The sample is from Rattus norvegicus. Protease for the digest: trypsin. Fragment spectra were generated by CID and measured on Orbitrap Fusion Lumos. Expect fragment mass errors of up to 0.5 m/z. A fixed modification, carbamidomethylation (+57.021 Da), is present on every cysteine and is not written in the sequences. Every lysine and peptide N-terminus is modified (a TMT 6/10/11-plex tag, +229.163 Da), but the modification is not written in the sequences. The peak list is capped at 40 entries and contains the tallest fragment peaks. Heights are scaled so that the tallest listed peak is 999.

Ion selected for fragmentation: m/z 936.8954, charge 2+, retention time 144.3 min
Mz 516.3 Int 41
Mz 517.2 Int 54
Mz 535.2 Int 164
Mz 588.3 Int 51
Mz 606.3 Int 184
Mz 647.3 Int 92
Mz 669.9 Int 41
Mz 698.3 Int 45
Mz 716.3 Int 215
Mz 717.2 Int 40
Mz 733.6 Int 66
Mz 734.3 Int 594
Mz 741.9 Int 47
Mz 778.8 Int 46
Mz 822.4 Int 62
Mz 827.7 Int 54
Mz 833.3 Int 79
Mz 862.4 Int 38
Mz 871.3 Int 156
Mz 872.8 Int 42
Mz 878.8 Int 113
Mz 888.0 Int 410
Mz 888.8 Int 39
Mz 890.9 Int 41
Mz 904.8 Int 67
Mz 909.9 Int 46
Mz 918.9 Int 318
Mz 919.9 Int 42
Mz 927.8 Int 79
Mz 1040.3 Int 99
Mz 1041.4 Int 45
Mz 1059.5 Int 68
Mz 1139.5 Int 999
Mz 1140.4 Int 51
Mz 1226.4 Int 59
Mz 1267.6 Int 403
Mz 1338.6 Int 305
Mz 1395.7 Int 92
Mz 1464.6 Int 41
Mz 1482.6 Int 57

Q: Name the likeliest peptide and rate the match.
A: CQES[+79.9663]PEVQAGSGDSL (99%)

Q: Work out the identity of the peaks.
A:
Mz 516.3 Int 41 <none>
Mz 517.2 Int 54 <y6-H2O>
Mz 535.2 Int 164 <y6>
Mz 588.3 Int 51 <y7-H2O>
Mz 606.3 Int 184 <y7>
Mz 647.3 Int 92 <b3>
Mz 669.9 Int 41 <none>
Mz 698.3 Int 45 <none>
Mz 716.3 Int 215 <b4-H3PO4>
Mz 717.2 Int 40 <b4-H3PO4 isotope>
Mz 733.6 Int 66 <none>
Mz 734.3 Int 594 <y8>
Mz 741.9 Int 47 <none>
Mz 778.8 Int 46 <none>
Mz 822.4 Int 62 <none>
Mz 827.7 Int 54 <none>
Mz 833.3 Int 79 <y9>
Mz 862.4 Int 38 <none>
Mz 871.3 Int 156 <none>
Mz 872.8 Int 42 <none>
Mz 878.8 Int 113 <none>
Mz 888.0 Int 410 <precursor-H3PO4++>
Mz 888.8 Int 39 <none>
Mz 890.9 Int 41 <none>
Mz 904.8 Int 67 <none>
Mz 909.9 Int 46 <none>
Mz 918.9 Int 318 <none>
Mz 919.9 Int 42 <none>
Mz 927.8 Int 79 <precursor-H2O++>
Mz 1040.3 Int 99 <b6>
Mz 1041.4 Int 45 <none>
Mz 1059.5 Int 68 <y11>
Mz 1139.5 Int 999 <b7>
Mz 1140.4 Int 51 <b7 isotope>
Mz 1226.4 Int 59 <y12>
Mz 1267.6 Int 403 <b8>
Mz 1338.6 Int 305 <b9>
Mz 1395.7 Int 92 <b10>
Mz 1464.6 Int 41 <b11-H2O>
Mz 1482.6 Int 57 <b11>

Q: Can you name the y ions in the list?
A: y6, y7, y8, y9, y11 and y12.

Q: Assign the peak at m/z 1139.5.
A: That peak, m/z 1139.5, is b7: the first 7 residues (CQESPEV), charge 1+.

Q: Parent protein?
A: PHD finger protein 11-like (Phf11l, Q5I0J8), residues 279 to 293; number of other genes with the same peptide: 6.

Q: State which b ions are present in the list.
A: b3, b6, b7, b8, b9, b10 and b11.